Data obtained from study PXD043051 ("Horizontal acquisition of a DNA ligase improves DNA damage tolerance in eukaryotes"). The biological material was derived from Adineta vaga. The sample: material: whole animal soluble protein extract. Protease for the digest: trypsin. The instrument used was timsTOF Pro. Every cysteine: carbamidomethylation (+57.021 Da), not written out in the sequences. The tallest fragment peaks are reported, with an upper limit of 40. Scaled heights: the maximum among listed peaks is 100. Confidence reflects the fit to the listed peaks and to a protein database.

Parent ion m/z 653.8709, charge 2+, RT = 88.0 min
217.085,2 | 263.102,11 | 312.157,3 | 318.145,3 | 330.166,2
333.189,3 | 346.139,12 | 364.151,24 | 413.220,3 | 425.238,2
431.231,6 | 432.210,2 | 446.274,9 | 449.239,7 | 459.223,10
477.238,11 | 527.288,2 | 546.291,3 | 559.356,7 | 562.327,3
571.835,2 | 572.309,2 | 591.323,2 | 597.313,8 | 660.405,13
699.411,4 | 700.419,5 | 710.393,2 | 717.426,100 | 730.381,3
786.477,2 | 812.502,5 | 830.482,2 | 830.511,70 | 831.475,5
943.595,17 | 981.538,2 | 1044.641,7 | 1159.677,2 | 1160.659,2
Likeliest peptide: FDTILGTLLGTR
Posterior probability: 0.99
Modifications: none; Elemental formula: C59H99N15O18; Precursor error: -1.5 ppm; Intensity explained: 85%; Stretches of unproven order: G10-R12
Annotation:
217.085,2 = ? | 263.102,11 = b2 | 312.157,3 = DTI-H2O internal | 318.145,3 = ? | 330.166,2 = DTI internal
333.189,3 = y3 | 346.139,12 = b3-H2O | 364.151,24 = b3 | 413.220,3 = ? | 425.238,2 = ?
431.231,6 = ? | 432.210,2 = ? | 446.274,9 = y4 | 449.239,7 = a4 | 459.223,10 = b4-H2O
477.238,11 = b4 | 527.288,2 = ? | 546.291,3 = ? | 559.356,7 = y5 | 562.327,3 = ?
571.835,2 = ? | 572.309,2 = b5-H2O | 591.323,2 = ? | 597.313,8 = ? | 660.405,13 = y6
699.411,4 = y7-H2O | 700.419,5 = ? | 710.393,2 = ? | 717.426,100 = y7 | 730.381,3 = b7-H2O
786.477,2 = ? | 812.502,5 = y8-H2O | 830.482,2 = ? | 830.511,70 = y8 | 831.475,5 = ?
943.595,17 = y9 | 981.538,2 = ? | 1044.641,7 = y10 | 1159.677,2 = y11 | 1160.659,2 = ?